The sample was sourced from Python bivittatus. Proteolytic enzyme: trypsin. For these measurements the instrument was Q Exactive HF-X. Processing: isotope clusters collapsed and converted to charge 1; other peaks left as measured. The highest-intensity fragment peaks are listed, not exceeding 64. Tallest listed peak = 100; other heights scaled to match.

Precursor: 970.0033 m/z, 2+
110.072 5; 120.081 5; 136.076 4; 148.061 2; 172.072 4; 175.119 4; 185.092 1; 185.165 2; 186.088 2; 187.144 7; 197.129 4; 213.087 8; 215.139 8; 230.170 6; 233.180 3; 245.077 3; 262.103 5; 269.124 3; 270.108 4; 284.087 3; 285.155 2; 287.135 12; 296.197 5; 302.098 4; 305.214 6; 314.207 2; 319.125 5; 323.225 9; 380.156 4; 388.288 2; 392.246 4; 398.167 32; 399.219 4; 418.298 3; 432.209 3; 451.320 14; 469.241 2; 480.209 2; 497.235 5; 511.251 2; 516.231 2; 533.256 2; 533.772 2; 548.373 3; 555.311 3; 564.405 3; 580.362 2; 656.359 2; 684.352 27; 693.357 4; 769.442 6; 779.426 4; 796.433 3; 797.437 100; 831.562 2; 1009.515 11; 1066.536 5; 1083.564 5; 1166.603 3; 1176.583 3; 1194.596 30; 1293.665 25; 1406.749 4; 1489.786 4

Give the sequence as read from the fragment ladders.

The precursor ion (m/z 970.0033, charge 2+) has a neutral mass of 1937.992 Da.

y series, reading in from the C-terminus, initial value water plus a proton (19.018):
y1 148.061: +129.043 = E
y2 262.103: +114.042 = N
y3 319.125: +57.022 = G
y4 432.209: +113.084 = L/I
y5 533.256: +101.047 = T
Subtract the last y ion from the whole peptide (MH+): 1405.74 = a gap, left open

b series, N-terminal end first, starting from the mass of a proton (1.007):
b1 392.246: +391.239 = S with the terminal +304.21
b2 555.311: +163.065 = Y
b3 684.352: +129.041 = E
b4 797.437: +113.085 = L/I
b6 1009.515: +212.078 = possibly D + P (order not shown)
b7 1066.536: +57.021 = G
b8 1194.596: +128.060 = Q
b9 1293.665: +99.069 = V
b10 1406.749: +113.084 = L/I

So far the sequence reads [TMTpro]-SYEL[gap 212.078]GQVLTLGNE, with masses in place of the unread parts. Leu and Ile weigh the same, so both are written L.

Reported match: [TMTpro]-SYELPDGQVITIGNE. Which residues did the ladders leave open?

PD weighs 212.080, for the gap of 212.078.
The peptide's calculated mass is 1937.991 Da.

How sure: near certain, 99%
Annotated peaks: b4 797.437, internal PDGQ 398.167, b8 1194.596, b3 684.352, b9 1293.665, b6 1009.515, internal PD 213.087, internal IT 215.139, internal IT-CO 187.144, a4 769.442, whole tag 305.214, y3 319.125, internal PDGQV 497.235, internal VIT-H2O 296.197, b7 1066.536, y2 262.103, b10 1406.749, b4-H2O 779.426, internal PDG 270.108, b1 392.246, immonium Y 136.076, internal IT-H2O 197.129, b11-H2O 1489.786, y3-NH3 302.098, internal GN 172.072, a8 1166.603, b2 555.311, y4 432.209, y2-NH3 245.077, b8-H2O 1176.583, y1 148.061, internal GQV 285.155, a3 656.359, internal GQ 186.088, y5 533.256, internal VIT 314.207, y5-NH3 516.231, internal PD-CO 185.092